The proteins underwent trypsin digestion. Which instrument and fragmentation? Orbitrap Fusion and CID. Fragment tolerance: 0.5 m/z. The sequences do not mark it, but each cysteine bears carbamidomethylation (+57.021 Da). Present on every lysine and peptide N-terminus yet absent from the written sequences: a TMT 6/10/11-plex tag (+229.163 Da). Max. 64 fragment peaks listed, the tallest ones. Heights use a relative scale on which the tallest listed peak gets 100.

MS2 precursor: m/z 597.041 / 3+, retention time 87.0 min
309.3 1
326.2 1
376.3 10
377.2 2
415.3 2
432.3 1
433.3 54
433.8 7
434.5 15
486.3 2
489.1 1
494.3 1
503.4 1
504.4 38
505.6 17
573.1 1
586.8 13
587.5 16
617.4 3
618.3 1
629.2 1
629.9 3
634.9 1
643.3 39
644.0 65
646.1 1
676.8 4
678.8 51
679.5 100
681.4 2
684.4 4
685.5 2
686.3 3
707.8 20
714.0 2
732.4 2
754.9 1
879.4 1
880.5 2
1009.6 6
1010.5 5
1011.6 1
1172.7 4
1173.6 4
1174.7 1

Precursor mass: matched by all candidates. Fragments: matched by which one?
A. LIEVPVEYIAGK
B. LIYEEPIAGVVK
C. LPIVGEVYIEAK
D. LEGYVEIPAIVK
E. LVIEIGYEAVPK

Answer: A

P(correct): 99%
Fragment assignments: y1 (376.3); y1 13C (377.2); y2 (433.3); y3 (504.4); b8(2+) (586.8); y4 (617.4); y4 13C (618.3); b9(2+) (643.3); b10(2+) (678.8); b4 (684.4); b4 13C (685.5); b11(2+) (707.8); b6 (880.5); b7 (1009.6); b8 (1172.7)